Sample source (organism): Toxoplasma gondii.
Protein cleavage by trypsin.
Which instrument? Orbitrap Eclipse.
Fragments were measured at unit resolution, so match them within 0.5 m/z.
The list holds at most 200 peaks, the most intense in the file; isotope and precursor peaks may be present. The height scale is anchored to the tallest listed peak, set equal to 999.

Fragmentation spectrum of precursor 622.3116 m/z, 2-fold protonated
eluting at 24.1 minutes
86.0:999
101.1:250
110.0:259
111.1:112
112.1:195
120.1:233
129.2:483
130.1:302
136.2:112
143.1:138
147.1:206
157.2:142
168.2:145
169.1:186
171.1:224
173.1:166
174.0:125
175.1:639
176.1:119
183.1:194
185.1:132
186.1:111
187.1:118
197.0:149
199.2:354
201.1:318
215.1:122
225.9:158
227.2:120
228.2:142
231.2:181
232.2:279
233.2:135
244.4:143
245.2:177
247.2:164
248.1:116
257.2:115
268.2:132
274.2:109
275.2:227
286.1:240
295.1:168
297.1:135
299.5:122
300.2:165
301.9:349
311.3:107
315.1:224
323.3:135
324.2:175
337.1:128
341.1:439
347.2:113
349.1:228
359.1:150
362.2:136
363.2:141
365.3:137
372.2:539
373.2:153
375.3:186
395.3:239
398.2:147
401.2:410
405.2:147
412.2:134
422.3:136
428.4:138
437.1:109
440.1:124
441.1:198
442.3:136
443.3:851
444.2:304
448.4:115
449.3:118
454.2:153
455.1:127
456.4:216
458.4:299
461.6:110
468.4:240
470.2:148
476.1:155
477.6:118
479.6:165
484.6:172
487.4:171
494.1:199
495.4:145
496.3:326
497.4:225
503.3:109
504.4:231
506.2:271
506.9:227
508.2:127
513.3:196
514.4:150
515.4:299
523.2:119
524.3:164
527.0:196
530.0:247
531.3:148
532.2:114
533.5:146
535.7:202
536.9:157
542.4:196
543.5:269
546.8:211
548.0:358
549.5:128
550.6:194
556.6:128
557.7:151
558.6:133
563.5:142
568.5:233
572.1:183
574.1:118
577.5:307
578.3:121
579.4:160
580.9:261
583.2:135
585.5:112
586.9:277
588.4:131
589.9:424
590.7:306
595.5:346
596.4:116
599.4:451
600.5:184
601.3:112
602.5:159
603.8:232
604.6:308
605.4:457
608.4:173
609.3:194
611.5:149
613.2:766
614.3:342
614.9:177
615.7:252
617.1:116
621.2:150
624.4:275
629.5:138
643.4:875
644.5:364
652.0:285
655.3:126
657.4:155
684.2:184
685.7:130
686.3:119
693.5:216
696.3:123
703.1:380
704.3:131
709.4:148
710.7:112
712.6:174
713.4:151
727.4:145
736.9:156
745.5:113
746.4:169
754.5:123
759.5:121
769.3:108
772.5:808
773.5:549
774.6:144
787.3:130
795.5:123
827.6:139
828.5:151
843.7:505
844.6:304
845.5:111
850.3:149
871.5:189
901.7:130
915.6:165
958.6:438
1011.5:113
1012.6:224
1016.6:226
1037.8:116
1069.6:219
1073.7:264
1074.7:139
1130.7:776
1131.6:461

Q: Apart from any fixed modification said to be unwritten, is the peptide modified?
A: No modifications to list.

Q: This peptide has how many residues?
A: It contains 13 residues.

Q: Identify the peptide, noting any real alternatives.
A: LGDDAETVAGPAK (99%)

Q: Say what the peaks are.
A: y1 (147.1) | y4 (372.2) | y5 (443.3) | y6 (542.4) | y7 (643.4) | y8 (772.5) | y9 (843.7) | y10 (958.6) | y11 (1073.7) | y12 (1130.7) | b2 (171.1) | b4 (401.2) | y1-H2O (129.2) | b3-H2O (268.2) | b5-H2O (454.2) | a2 (143.1) | precursor-H2O^2 (613.2) | y5+i (444.2) | y7+i (644.5) | y9+i (844.6) | y11+i (1074.7) | y12+i (1131.6)

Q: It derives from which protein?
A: DNA-directed RNA polymerase I subunit RPA12 (RPA12, A0A125YPE6), residues 70 to 82.

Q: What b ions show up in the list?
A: b2 and b4.

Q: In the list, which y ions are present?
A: y1, y4, y5, y6, y7, y8, y9, y10, y11 and y12.